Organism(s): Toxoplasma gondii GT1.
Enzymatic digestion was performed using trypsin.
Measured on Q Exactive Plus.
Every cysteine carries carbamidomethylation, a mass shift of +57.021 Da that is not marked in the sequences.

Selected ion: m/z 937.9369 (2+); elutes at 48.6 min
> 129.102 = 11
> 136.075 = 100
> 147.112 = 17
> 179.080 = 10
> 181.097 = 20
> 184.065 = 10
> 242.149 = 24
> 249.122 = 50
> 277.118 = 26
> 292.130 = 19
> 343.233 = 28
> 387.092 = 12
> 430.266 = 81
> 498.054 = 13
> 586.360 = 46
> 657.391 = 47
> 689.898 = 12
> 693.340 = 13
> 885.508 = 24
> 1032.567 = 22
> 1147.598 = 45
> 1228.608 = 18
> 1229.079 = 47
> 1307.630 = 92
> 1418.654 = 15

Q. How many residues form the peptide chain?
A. Its length is 16 residues.

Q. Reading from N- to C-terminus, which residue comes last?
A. That is lysine (K).

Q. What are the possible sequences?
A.
#1 EFYQCDFDIAGVSPVK - high, 99%

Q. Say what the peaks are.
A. imm(Y) (136.075), y12 (1307.630), y4 (430.266), a2 (249.122), y7 (657.391), y6 (586.360), y11 (1147.598), y3 (343.233), b2 (277.118), int. IAG (242.149), y9 (885.508), y10 (1032.567), int. YQ (292.130), y1 (147.112), y13-NH3 (1418.654), y1-H2O (129.102)